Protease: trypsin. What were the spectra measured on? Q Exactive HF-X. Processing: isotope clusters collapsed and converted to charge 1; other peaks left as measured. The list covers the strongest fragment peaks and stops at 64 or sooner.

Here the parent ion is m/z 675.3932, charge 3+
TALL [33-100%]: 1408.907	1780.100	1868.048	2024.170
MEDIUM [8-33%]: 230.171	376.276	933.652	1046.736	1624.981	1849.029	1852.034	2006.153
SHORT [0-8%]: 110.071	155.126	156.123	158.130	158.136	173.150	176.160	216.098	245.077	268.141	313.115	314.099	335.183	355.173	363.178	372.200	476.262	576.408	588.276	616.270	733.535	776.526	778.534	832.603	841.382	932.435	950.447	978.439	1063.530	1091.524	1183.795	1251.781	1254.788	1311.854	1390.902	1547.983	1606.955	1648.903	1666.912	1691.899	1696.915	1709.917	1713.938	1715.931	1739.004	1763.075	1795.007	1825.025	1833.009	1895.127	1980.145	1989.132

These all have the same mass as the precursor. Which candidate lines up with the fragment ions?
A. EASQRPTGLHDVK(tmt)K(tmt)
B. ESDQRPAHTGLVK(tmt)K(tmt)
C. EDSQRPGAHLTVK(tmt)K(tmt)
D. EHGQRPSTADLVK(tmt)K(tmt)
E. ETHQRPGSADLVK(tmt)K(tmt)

Choice C, EDSQRPGAHLTVK(tmt)K(tmt).

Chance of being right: 99%
Peak identities: y1+ = 376.276, y2+ = 733.535, y3+ = 832.603, y4+ = 933.652, y5+ = 1046.736, y6+ = 1183.795, y8+ = 1311.854, y9+ = 1408.907, y12+ = 1780.100, y13+ = 1895.127, b2+ = 245.077, b5+ = 616.270, b8+ = 841.382, b9+ = 978.439, b10+ = 1091.524, b13+ = 1648.903, y9-H2O+ = 1390.902, y10-NH3+ = 1547.983, y12-NH3+ = 1763.075, b3-H2O+ = 314.099, b11-NH3++ = 588.276, a9+ = 950.447, a10+ = 1063.530, p+ = 2024.170, int. PGAH = 363.178, int. SQR = 372.200, int. PGAHL = 476.262, H immonium = 110.071, intact tag = 230.171